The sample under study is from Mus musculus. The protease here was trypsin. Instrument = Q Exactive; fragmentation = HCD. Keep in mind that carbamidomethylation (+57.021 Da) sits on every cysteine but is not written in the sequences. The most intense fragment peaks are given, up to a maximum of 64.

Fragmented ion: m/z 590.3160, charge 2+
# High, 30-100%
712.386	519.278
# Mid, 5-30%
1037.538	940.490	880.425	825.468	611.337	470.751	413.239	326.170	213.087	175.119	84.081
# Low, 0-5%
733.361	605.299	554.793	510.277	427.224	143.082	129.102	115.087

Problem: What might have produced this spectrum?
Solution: AAPDITGHK[GG]R, high, 99%

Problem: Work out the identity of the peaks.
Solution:
y1	175.119
y4	611.337
y5	712.386
y6	825.468
y6(2+)	413.239
y7	940.490
y7(2+)	470.751
y8(2+)	519.278
y9(2+)	554.793
b2	143.082
y8-H2O(2+)	510.277
a2	115.087
internal-PD	213.087
internal-PDI	326.170

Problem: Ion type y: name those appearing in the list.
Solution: y1, y4, y5, y6, y7, y8 and y9.

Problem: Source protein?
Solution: Neuroplastin (Nptn, P97300), residues 235 to 244.

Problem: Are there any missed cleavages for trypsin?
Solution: Zero missed sites.